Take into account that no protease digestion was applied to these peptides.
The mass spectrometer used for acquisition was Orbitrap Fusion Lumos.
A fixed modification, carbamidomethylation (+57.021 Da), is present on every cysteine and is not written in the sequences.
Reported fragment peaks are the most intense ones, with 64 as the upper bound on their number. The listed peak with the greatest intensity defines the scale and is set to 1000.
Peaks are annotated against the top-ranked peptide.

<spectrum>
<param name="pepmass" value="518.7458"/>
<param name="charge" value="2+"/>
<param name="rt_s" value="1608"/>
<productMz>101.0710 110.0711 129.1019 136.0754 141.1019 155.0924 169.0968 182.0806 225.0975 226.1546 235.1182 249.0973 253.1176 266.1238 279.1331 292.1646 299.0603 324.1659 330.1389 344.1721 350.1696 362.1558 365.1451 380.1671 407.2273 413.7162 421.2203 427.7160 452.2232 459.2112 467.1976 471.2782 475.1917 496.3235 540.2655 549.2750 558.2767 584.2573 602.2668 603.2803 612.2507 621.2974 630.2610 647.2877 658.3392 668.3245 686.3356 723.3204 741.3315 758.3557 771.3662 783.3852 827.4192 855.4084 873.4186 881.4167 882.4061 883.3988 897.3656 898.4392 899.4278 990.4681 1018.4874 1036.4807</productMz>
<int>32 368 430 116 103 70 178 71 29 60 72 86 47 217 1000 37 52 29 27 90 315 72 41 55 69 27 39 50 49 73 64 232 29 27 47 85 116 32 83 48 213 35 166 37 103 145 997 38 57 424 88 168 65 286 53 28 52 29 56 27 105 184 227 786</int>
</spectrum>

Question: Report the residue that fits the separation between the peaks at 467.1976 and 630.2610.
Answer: Gap of 163.0634 observed, consistent with residue mass 163.0633 for tyrosine (Y).

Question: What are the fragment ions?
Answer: 182.0806 [y1], 279.1331 [y2], 407.2273 [y3], 771.3662 [y6], 899.4278 [y7], 266.1238 [b2], 380.1671 [b3], 467.1976 [b4], 630.2610 [b5], 758.3557 [b6], 855.4084 [b7], 881.4167 [y7-H2O], 249.0973 [b2-NH3], 362.1558 [b3-H2O], 225.0975 [b4-H2O++], 612.2507 [b5-H2O], 741.3315 [b6-NH3], 602.2668 [a5], 827.4192 [a7], 1036.4807 [precursor], 330.1389 [internal QNS], 365.1451 [internal NSY], 101.0710 [imm(Q)], 110.0711 [imm(H)], 136.0754 [imm(Y)]

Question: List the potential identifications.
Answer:
1. HQNSYKPY (99%)
Likely co-fragmented peptide: HPSHVQPAY [z=2] - 235.1182 [b2], 253.1176 [y2], 350.1696 [y3], 459.2112 [b4], 558.2767 [b5], 686.3356 [b6], 783.3852 [b7], 898.4392 [y8]